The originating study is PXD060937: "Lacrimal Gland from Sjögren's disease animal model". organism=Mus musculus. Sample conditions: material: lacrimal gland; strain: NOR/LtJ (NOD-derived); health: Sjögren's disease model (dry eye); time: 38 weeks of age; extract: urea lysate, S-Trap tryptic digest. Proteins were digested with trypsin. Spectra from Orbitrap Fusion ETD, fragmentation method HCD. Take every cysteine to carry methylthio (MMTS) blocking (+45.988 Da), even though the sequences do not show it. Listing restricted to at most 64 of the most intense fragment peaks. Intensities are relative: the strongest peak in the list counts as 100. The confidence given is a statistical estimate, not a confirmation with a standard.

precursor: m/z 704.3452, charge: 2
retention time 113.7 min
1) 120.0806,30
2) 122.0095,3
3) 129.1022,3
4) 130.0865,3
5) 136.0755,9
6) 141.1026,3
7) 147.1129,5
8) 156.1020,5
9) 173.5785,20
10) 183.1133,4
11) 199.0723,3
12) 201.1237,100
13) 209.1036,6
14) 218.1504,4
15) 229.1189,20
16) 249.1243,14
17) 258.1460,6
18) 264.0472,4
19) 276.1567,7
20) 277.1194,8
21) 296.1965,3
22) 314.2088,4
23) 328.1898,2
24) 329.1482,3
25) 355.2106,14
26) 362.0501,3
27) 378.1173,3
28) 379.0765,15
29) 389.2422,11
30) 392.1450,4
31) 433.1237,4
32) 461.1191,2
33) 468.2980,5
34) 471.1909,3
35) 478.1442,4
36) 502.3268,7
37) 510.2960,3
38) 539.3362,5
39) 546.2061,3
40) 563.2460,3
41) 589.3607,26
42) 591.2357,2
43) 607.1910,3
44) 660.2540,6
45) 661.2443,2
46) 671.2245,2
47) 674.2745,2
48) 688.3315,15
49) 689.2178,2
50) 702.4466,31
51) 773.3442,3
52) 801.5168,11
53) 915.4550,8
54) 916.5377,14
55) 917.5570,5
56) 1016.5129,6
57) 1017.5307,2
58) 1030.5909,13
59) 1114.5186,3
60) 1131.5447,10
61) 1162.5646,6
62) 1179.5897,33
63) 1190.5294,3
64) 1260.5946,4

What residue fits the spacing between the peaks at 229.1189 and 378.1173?
The step is 148.9984; cysteine (C) with methylthio (MMTS) blocking has residue mass 148.9969 and matches it.

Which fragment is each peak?
129.1022: y1-H2O
130.0865: y1-NH3
147.1129: y1
201.1237: a2
229.1189: b2
258.1460: y2-H2O
264.0472: internal CN
276.1567: y2
296.1965: internal LSL-H2O
314.2088: internal LSL
328.1898: internal DVL
329.1482: internal NDV
378.1173: b3
379.0765: internal CND
389.2422: y3
478.1442: internal CNDV
502.3268: y4
589.3607: y5
607.1910: b5
702.4466: y6
801.5168: y7
916.5377: y8
1030.5909: y9
1114.5186: b10-H2O
1162.5646: y10-NH3
1179.5897: y10

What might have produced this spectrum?
DICNDVLSLLEK
Confidence: 99%
Likely also present: FQSSAVM[Oxidation]ALQEASEAYLVGLFEDTNLCAIHAK (5+, m/z 704.54): y2 218.1504, y3 355.2106, y4 468.2980, y5 539.3362, y6 688.3315, y8 915.4550, y9 1016.5129